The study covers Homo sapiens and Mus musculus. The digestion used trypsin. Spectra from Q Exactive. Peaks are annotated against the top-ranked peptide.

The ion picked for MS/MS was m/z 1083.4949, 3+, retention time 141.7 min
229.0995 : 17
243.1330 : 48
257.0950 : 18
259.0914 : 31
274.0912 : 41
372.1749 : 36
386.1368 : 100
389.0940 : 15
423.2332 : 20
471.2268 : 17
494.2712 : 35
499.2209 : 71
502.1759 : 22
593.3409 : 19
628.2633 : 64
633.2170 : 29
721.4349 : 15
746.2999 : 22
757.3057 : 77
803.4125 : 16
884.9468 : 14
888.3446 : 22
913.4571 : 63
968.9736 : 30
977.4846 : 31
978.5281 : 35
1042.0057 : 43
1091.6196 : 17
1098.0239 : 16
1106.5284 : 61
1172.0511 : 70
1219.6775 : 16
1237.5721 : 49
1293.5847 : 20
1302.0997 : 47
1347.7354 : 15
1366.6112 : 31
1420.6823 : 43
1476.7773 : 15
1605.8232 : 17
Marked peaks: 423.23 -> y3 | 494.27 -> y4 | 593.34 -> y5 | 721.43 -> y6 | 978.53 -> y8 | 1091.62 -> y9 | 1219.68 -> y10 | 1347.74 -> y11 | 1476.78 -> y12 | 1605.82 -> y13 | 803.41 -> y13++ | 884.95 -> y14++ | 913.46 -> y15++ | 977.48 -> y16++ | 1042.01 -> y17++ | 1106.53 -> y18++ | 1172.05 -> y19++ | 1237.57 -> y20++ | 1302.10 -> y21++ | 1366.61 -> y22++ | 968.97 -> y16-NH3++ | 1098.02 -> y18-NH3++ | 1293.58 -> y21-NH3++ | 243.13 -> int LE | 259.09 -> int EE | 372.17 -> int ELE
Peptide: C[Carbamidomethyl]LELEEMMEEQGYEEQQIQEKVATFR isolated at M+1
Probability: 0.99
Mods: carbamidomethylation on C1 | Chemical formula: C137H215N35O50S3 | Calculated mass: 3246.4519 Da | Bonds covered: 19 of 25 | Neutral mass: 3247.463 Da (M+1 peak)